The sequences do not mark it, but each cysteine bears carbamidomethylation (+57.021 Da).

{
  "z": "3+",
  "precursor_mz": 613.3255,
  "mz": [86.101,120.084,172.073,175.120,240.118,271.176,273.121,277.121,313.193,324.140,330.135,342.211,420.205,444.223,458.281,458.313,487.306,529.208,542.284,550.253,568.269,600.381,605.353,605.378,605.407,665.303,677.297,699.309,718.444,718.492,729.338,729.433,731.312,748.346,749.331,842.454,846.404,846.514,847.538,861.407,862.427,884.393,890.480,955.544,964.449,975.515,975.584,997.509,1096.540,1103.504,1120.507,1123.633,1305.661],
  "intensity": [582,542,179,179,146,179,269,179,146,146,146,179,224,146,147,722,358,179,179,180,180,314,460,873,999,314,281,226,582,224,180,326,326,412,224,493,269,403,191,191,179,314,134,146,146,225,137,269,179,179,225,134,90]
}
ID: GNTCLGIFEQIFGLIR
Confidence: 90%
Modified residues: only the fixed ones; Formula: C83H132N22O23S; Error: -0.5 ppm; Bond coverage: 8 of 15; Protein's organism: Homo sapiens; Measured neutral mass: 1836.955 Da
Fragment assignments: 120.084 = immonium F | 172.073 = b2 | 175.120 = y1 | 271.176 = y2-NH3 | 273.121 = b3 | 458.313 = y4 | 529.208 = b5-NH3 | 605.378 = y5 | 699.309 = b7-NH3 | 846.514 = y7 | 975.584 = y8 | 1103.504 = b10-NH3 | 1120.507 = b10

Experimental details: Species of origin: Homo sapiens. The digest was prepared with trypsin. MS used: TripleTOF 5600.